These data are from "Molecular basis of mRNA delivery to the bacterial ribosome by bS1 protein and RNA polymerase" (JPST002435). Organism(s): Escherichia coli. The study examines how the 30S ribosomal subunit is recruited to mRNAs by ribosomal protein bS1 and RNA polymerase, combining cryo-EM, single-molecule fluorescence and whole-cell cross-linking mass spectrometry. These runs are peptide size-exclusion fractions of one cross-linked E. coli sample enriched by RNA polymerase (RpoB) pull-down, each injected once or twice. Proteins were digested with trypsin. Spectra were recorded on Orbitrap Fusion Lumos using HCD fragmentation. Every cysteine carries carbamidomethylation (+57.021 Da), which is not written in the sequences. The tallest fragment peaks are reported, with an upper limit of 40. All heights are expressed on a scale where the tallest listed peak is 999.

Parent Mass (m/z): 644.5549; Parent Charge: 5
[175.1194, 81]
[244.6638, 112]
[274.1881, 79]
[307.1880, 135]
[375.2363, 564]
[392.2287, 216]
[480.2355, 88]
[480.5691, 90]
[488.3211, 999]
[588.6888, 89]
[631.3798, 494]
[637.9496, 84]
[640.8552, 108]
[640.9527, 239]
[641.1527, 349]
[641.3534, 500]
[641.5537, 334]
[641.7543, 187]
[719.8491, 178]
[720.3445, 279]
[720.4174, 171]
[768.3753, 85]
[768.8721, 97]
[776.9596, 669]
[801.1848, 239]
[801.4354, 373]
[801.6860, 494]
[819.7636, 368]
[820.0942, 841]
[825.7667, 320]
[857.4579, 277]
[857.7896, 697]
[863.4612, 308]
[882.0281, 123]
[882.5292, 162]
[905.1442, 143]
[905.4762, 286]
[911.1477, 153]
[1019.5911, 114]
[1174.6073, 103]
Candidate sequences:
1) QPEVKEEKPEFDPILLRPVDDLE[+14.0157]LTVR 0.40
Fragment assignments:
[175.1194, 81] <y1>
[244.6638, 112] <y4^2+>
[274.1881, 79] <y2>
[307.1880, 135] <y5-H2O^2+>
[375.2363, 564] <y3>
[392.2287, 216] <unknown>
[480.2355, 88] <unknown>
[480.5691, 90] <unknown>
[488.3211, 999] <y4>
[588.6888, 89] <unknown>
[631.3798, 494] <y5>
[637.9496, 84] <unknown>
[640.8552, 108] <unknown>
[640.9527, 239] <precursor-H2O^5+>
[641.1527, 349] <precursor-NH3^5+>
[641.3534, 500] <precursor-NH3^5+ isotope>
[641.5537, 334] <precursor-NH3^5+ 2nd isotope>
[641.7543, 187] <precursor-NH3^5+ 3rd isotope>
[719.8491, 178] <b12-H2O^2+>
[720.3445, 279] <b12-NH3^2+>
[720.4174, 171] <y12^2+>
[768.3753, 85] <b13-H2O^2+>
[768.8721, 97] <b13-NH3^2+>
[776.9596, 669] <y13^2+>
[801.1848, 239] <unknown>
[801.4354, 373] <unknown>
[801.6860, 494] <unknown>
[819.7636, 368] <unknown>
[820.0942, 841] <unknown>
[825.7667, 320] <b21^3+>
[857.4579, 277] <unknown>
[857.7896, 697] <unknown>
[863.4612, 308] <b22^3+>
[882.0281, 123] <y15^2+>
[882.5292, 162] <y15^2+ isotope>
[905.1442, 143] <unknown>
[905.4762, 286] <unknown>
[911.1477, 153] <b23^3+>
[1019.5911, 114] <unknown>
[1174.6073, 103] <unknown>